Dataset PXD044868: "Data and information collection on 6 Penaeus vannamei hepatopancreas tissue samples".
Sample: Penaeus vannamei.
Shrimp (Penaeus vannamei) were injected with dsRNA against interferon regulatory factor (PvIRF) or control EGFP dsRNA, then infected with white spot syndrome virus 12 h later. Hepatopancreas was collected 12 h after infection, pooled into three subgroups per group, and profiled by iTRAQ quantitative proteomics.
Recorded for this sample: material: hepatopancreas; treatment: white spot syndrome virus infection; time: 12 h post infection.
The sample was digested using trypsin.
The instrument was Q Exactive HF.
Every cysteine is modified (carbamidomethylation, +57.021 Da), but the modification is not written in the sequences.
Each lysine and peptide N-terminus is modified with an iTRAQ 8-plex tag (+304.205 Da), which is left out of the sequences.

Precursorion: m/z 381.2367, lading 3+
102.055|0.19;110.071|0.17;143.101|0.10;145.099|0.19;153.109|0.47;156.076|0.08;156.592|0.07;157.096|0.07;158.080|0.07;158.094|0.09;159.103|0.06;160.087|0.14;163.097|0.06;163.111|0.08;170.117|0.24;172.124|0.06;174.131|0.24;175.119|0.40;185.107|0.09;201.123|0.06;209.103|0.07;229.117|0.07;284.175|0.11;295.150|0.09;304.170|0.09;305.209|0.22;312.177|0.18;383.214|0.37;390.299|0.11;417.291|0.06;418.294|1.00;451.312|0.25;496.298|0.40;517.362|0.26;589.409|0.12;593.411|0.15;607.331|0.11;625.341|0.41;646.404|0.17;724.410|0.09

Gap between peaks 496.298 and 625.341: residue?
That is a gap of 129.043, so it matches glutamate (E) (residue mass 129.043).

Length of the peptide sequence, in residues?
Residue count: 7.

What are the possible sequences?
1. LVELAHR (confidence 99%)

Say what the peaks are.
E immonium (102.055) | H immonium (110.071) | y2(2+) (156.592) | y1-NH3 (158.094) | y1 (175.119) | VE-CO internal (201.123) | AH internal (209.103) | VE internal (229.117) | y2-NH3 (295.150) | y5-H2O(2+) (304.170) | y2 (312.177) | y3 (383.214) | a1 (390.299) | b1 (418.294) | y4 (496.298) | b2 (517.362) | y5-H2O (607.331) | y5 (625.341) | b3 (646.404) | y6 (724.410)

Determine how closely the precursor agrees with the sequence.
Calc. m/z 381.2380, error -3.4 ppm.